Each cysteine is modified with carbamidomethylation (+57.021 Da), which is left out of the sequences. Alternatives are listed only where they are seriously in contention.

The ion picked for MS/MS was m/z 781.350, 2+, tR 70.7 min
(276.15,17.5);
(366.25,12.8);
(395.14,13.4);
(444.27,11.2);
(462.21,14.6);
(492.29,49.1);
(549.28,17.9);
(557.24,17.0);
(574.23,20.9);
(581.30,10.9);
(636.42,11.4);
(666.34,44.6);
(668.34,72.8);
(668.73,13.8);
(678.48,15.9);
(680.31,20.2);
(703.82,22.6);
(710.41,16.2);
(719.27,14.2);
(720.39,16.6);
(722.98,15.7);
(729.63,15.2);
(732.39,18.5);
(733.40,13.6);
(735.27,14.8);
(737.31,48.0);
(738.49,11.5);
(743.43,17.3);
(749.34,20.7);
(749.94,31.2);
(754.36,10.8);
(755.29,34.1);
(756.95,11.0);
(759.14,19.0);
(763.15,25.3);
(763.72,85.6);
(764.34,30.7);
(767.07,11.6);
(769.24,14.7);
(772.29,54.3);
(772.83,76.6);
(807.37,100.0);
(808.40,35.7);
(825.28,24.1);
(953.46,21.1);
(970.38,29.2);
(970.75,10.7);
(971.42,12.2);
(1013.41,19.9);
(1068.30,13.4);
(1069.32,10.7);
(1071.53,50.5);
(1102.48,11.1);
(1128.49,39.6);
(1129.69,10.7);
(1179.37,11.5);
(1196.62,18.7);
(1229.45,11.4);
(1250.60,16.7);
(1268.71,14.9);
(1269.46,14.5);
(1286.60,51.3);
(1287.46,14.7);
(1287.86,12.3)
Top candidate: FQGTGTYPEWTM[Oxidation]K (confidence 0.98)
Modified residues: oxidation on M12; Chemical formula: C71H100N16O22S; Calculated monoisotopic mass: 1560.6919 Da; Matched intensity: 39%; From protein: Uncharacterized protein (AB1Y20_001583, A0AB34KC29); Protein positions: 10-22; Order not shown by the fragments: F1-Q2, T11-K13
Marked peaks: y6 807.37 | p-H2O^2 772.83 | y11 1286.60 | y8 1071.53 | b7-H2O 737.31 | y9 1128.49 | y6 iso1 808.40 | b7 755.29 | y7 970.38 | a9 or y7-NH3 953.46 | b6-H2O 574.23 | b2 276.15 | b11-H2O 1250.60 | y5 710.41 | y11 iso1 1287.46 | y3 395.14 | b7-H2O iso1 738.49 | y10 1229.45 | y4 581.30

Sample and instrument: Taxonomy: Prymnesium parvum. Sample conditions: strain: 12B1; material: lyophilized cell pellet; extract: tryptic peptides (urea/SDS lysate). Digestion: trypsin. The spectra come from Orbitrap Fusion, and fragmentation was by CID. Fragment masses are of low resolution, good to about 0.5 m/z.